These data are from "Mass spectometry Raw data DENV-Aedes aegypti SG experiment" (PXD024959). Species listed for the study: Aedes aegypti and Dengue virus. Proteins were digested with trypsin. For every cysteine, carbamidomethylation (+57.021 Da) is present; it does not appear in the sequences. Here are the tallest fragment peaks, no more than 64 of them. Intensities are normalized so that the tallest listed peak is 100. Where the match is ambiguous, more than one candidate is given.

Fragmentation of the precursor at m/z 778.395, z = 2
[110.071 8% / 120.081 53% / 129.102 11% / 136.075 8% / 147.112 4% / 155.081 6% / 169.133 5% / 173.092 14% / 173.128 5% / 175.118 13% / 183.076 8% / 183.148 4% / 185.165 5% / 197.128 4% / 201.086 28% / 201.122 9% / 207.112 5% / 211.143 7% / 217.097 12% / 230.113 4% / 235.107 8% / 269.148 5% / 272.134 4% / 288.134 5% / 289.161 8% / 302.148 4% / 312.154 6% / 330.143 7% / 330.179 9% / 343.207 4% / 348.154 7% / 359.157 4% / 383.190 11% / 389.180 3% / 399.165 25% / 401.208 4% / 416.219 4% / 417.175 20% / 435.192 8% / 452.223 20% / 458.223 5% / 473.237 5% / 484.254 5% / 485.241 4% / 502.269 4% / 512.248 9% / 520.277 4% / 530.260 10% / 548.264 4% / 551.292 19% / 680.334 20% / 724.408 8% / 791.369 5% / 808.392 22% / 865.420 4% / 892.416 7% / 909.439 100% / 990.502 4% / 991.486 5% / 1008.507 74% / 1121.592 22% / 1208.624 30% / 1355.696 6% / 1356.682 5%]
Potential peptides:
  EAFSLVTQEVYNR - very likely, 90%
Modifications: none | Intensity explained: 76% | Bond coverage: 11 of 12 | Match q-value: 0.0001 | Protein match: AAEL008959-PA (AaeL_AAEL008959, A0A1S4FL36) | Position in protein: 167-179 | Species: Aedes aegypti | Residues the ladder does not order: E1-A2
Peak labels:
| m/z | ion |
|---|---|
| 120.081 | immonium F |
| 136.075 | immonium Y |
| 173.092 | a2+ |
| 173.128 | int(SL-CO) |
| 175.118 | y1+ |
| 183.076 | b2-H2O+ |
| 201.086 | b2+ |
| 201.122 | int(SL) |
| 207.112 | int(FS-CO) |
| 217.097 | int(FS-H2O) |
| 230.113 | int(TQ) |
| 235.107 | int(FS) |
| 272.134 | y2-NH3+ |
| 289.161 | y2+ |
| 330.143 | b3-H2O+ |
| 348.154 | b3+ |
| 359.157 | int(TQE) |
| 417.175 | b4-H2O+ |
| 452.223 | y3+ |
| 458.223 | int(VTQE) |
| 520.277 | a5+ |
| 530.260 | b5-H2O+ |
| 548.264 | b5+ |
| 551.292 | y4+ |
| 680.334 | y5+ |
| 791.369 | y6-NH3+ |
| 808.392 | y6+ |
| 892.416 | y7-NH3+ |
| 909.439 | y7+ |
| 990.502 | y8-H2O+ |
| 991.486 | y8-NH3+ |
| 1008.507 | y8+ |
| 1121.592 | y9+ |
| 1208.624 | y10+ |
| 1355.696 | y11+ |